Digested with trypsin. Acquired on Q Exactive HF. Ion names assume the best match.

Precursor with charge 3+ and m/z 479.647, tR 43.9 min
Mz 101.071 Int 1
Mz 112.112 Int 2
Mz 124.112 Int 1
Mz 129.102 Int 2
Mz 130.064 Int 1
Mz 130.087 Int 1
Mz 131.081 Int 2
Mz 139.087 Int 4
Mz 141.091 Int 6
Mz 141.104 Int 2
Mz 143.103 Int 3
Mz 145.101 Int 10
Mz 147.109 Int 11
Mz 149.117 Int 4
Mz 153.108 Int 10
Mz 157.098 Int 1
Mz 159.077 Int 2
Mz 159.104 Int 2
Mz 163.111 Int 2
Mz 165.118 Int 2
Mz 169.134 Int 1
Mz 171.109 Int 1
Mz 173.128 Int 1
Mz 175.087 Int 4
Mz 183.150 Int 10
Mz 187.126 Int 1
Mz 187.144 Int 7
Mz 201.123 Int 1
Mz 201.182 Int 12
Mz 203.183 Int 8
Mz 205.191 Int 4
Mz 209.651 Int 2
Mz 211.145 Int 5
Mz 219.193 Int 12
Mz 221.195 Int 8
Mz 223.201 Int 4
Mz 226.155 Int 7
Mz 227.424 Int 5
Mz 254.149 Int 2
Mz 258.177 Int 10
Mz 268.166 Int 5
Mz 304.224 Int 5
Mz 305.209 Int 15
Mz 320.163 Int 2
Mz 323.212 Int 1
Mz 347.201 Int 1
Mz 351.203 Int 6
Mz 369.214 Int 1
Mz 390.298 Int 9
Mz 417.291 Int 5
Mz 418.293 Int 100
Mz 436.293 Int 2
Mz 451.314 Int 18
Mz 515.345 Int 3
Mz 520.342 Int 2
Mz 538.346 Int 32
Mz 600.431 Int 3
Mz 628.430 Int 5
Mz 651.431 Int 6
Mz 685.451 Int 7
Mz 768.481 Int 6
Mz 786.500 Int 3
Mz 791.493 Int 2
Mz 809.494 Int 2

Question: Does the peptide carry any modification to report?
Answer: Yes, the peptide bears an iTRAQ 8-plex tag on the N-terminus and an iTRAQ 8-plex tag on K8.

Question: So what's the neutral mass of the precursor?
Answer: The expression (m/z − 1.00728) × 3 evaluates to 1435.919 Da.

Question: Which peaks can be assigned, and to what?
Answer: 451.314 [y1 +K[+304.2054]] | 538.346 [y2 +S] | 651.431 [y3 +L] | 809.494 [y5 +GT] | 418.293 [b1 +[+304.2054]-L] | 515.345 [b2 +P] | 628.430 [b3 +L] | 685.451 [b4 +G] | 786.500 [b5 +T] | 520.342 [y2-H2O] | 791.493 [y5-H2O] | 768.481 [b5-H2O] | 390.298 [a1] | 600.431 [a3] | 131.081 [internal GT-CO] | 159.077 [internal GT] | 173.128 [internal LS-CO] | 201.123 [internal LS] | 305.209 [tag ion]

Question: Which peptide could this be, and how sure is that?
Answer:
#1 [+304.2054]-LPLGTLSK[+304.2054] | almost certain

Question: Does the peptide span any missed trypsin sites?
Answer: Missed sites: 0.